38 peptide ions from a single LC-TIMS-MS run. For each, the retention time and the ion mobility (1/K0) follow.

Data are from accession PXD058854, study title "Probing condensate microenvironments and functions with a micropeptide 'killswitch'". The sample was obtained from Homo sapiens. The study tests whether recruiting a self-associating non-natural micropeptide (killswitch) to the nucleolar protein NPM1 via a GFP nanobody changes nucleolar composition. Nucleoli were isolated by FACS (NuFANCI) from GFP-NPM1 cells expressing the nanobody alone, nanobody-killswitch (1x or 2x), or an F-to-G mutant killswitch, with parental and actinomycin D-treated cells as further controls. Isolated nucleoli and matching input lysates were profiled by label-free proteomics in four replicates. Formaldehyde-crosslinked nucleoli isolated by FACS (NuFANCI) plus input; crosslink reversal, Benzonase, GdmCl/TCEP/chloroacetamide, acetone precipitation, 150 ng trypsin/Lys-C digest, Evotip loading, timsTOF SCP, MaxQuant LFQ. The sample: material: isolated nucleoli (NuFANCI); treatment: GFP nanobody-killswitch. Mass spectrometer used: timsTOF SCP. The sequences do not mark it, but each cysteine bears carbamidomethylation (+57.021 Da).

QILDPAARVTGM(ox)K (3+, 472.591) RT 25.0 min; 1/K0 = 0.818
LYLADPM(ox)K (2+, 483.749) RT 32.9 min; 1/K0 = 0.814
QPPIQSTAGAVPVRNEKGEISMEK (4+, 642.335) RT 26.5 min; 1/K0 = 0.909
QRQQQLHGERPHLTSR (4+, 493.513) RT 11.4 min; 1/K0 = 0.795
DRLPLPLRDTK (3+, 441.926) RT 27.5 min; 1/K0 = 0.759
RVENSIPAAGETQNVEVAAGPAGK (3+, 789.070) RT 26.6 min; 1/K0 = 0.897
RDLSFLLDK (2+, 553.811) RT 35.9 min; 1/K0 = 0.874
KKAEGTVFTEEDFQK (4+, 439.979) RT 22.9 min; 1/K0 = 0.760
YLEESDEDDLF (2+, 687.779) RT 42.2 min; 1/K0 = 0.951
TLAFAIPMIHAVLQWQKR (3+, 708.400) RT 58.8 min; 1/K0 = 0.965
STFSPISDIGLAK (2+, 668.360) RT 42.3 min; 1/K0 = 0.956
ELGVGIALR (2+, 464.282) RT 36.3 min; 1/K0 = 0.801
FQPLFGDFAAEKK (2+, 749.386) RT 40.6 min; 1/K0 = 1.059
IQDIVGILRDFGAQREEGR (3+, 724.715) RT 48.8 min; 1/K0 = 0.945
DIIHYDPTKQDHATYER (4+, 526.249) RT 23.3 min; 1/K0 = 0.818
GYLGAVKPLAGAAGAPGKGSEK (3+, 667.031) RT 27.0 min; 1/K0 = 1.009
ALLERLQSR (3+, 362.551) RT 22.7 min; 1/K0 = 0.686
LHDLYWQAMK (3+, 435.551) RT 32.2 min; 1/K0 = 0.696
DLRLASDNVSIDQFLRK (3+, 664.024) RT 43.8 min; 1/K0 = 0.920
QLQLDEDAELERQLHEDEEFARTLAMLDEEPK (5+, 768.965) RT 56.9 min; 1/K0 = 0.967
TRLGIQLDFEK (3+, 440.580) RT 37.2 min; 1/K0 = 0.731
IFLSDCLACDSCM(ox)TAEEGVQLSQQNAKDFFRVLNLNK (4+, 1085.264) RT 60.0 min; 1/K0 = 1.212
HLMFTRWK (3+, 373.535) RT 25.9 min; 1/K0 = 0.688
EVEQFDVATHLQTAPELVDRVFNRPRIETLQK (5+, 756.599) RT 48.4 min; 1/K0 = 0.990
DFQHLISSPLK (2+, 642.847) RT 39.6 min; 1/K0 = 0.947
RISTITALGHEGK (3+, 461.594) RT 19.3 min; 1/K0 = 0.780
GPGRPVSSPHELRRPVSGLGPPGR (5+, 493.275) RT 19.9 min; 1/K0 = 0.823
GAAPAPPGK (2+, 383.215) RT 11.5 min; 1/K0 = 0.679
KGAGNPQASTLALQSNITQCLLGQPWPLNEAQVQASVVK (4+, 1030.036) RT 57.9 min; 1/K0 = 1.018
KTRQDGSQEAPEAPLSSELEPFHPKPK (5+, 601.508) RT 30.0 min; 1/K0 = 0.862
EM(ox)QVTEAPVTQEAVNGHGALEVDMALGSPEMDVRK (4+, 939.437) RT 42.2 min; 1/K0 = 1.132
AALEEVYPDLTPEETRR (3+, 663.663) RT 35.1 min; 1/K0 = 0.922
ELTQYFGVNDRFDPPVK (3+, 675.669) RT 41.4 min; 1/K0 = 0.900
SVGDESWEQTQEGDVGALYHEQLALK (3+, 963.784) RT 42.3 min; 1/K0 = 1.139
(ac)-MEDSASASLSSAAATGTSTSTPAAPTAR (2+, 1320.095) RT 34.9 min; 1/K0 = 1.422
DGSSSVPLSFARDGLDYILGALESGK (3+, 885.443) RT 64.0 min; 1/K0 = 1.110
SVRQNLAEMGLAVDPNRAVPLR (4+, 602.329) RT 40.4 min; 1/K0 = 0.917
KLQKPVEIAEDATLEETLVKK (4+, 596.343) RT 35.8 min; 1/K0 = 0.897